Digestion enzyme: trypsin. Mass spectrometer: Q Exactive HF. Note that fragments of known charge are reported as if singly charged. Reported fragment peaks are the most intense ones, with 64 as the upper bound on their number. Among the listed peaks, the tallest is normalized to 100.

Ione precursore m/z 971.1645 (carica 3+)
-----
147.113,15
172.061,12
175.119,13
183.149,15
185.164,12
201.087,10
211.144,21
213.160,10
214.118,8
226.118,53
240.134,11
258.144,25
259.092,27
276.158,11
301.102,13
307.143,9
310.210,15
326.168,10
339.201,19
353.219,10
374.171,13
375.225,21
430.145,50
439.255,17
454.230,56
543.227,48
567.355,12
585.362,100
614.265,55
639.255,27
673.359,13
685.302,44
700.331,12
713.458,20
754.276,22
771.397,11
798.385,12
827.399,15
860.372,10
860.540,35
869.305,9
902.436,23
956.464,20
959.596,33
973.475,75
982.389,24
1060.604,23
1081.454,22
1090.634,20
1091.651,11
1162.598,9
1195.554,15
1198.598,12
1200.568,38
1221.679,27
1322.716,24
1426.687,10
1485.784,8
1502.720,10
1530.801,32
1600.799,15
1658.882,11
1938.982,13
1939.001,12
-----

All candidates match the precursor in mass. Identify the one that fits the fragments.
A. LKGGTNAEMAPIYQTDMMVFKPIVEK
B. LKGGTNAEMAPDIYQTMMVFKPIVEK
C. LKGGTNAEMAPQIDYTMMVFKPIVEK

LKGGTNAEMAPQIDYTMMVFKPIVEK, listed as C. b and y ions that find a matching peak: 13 for A, 14 for B and 18 for C.

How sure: 99%
Peak annotations:
  147.113 y1 +K
  276.158 y2 +E
  375.225 y3 +V
  585.362 y5 +PI
  713.458 y6 +K
  860.540 y7 +F
  959.596 y8 +V
  1090.634 y9 +M
  1221.679 y10 +M
  1322.716 y11 +T
  1485.784 y12 +Y
  1600.799 y13 +D
  1939.001 y16 +PQI
  771.397 b8
  902.436 b9 +M
  973.475 b10 +A
  1198.598 b12 +PQ
  1426.687 b14 +ID
  258.144 y2-H2O
  567.355 y5-H2O
  339.201 b4-NH3
  956.464 b10-NH3
  310.210 internal-PIV
  439.255 internal-PIVE
  454.230 internal-PQID